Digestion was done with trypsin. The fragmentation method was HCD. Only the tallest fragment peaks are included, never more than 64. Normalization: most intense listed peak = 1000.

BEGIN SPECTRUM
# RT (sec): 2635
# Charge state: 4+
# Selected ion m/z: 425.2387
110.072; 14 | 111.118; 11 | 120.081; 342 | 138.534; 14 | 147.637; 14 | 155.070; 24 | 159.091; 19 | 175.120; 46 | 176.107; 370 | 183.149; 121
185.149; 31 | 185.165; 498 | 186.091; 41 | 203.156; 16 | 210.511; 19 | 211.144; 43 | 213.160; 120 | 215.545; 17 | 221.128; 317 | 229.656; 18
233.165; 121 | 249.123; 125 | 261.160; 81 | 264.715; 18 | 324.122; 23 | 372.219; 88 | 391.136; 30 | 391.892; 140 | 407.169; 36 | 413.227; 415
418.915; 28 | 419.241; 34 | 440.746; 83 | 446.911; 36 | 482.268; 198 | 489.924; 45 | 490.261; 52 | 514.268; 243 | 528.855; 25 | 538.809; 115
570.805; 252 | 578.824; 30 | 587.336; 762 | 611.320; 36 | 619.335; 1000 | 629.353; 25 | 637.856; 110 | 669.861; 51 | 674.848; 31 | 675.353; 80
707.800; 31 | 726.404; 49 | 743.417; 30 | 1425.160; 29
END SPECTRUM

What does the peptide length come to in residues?
The peptide has 14 residues.

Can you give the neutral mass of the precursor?
1696.926 Da. Working: subtract the proton mass 1.00728 from the m/z, then multiply by 4.

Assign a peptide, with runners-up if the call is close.
VLFTPLM(ox)HPARPFR
Chance of being right: 99%
Other candidates: none

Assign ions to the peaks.
y1 +R: 175.120
y3 +PF: 419.241
y6 +PAR: 743.417
y6++: 372.219
y7++ +H: 440.746
y8++ +M(ox): 514.268
y9++ +L: 570.805
y10++ +P: 619.335
y10+++: 413.227
y11++ +T: 669.861
y11+++: 446.911
b2 +VL: 213.160
y5-NH3: 629.353
y6-NH3: 726.404
y8-CH4SO++: 482.268
y9-CH4SO++: 538.809
y10-CH4SO++: 587.336
y11-CH4SO++: 637.856
a2: 185.165
internal-PL-CO: 183.149
internal-PL: 211.144
internal-FT-CO: 221.128
internal-LF-CO: 233.165
internal-FT: 249.123
internal-LF: 261.160
imm. H: 110.072
imm. F: 120.081

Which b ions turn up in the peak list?
b2.

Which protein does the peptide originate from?
Lipid transferase CIDEA (CIDEA, O60543), residues 25 to 38.

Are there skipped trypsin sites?
None.

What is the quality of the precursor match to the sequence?
Against the calculated m/z of 425.2382, the error is +1.3 ppm.